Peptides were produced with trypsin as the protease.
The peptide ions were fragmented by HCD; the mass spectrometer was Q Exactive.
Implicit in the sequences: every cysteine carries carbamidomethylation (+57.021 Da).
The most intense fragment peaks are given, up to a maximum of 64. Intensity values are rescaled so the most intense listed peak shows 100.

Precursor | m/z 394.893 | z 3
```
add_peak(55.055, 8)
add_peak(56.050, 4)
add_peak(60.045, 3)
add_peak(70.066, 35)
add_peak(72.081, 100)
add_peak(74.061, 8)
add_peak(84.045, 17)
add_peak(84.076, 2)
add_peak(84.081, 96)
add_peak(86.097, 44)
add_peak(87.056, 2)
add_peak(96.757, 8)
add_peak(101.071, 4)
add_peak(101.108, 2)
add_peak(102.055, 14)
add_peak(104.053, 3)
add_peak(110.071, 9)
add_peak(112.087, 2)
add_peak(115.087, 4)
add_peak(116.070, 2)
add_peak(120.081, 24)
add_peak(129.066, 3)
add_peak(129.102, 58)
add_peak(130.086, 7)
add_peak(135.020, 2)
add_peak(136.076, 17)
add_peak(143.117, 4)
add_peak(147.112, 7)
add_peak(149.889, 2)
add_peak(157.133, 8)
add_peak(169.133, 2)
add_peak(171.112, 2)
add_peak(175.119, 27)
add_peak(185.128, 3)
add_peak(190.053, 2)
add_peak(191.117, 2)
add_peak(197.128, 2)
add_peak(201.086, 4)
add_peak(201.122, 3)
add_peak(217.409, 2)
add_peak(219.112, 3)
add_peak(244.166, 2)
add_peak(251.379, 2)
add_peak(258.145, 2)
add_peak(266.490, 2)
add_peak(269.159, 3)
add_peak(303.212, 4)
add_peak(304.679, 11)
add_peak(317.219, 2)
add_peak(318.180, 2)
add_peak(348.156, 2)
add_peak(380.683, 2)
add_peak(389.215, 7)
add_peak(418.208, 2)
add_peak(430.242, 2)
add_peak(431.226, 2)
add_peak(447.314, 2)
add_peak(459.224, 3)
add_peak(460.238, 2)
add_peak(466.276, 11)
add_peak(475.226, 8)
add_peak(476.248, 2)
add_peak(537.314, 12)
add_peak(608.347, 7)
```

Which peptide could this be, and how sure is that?
1. KEAFVAAYKR (prob. 99%)

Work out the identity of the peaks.
72.081 [imm. V], 84.045 [imm. E-H2O], 84.081 [imm. K-NH3], 101.108 [a1], 102.055 [imm. E], 112.087 [imm. R-NH3], 120.081 [imm. F], 136.076 [imm. Y], 175.119 [y1], 258.145 [b2], 269.159 [y4++], 303.212 [y2], 304.679 [y5++], 318.180 [internal AFV], 348.156 [internal EAF], 389.215 [parent-NH3+++], 459.224 [b4-NH3], 466.276 [y3], 476.248 [b4], 537.314 [y4], 608.347 [y5]

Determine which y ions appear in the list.
y1, y2, y3, y4 and y5.

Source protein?
40S ribosomal protein S7 (TRIADDRAFT_63335, B3S2P5, Trichoplax adhaerens), residues 168 to 177.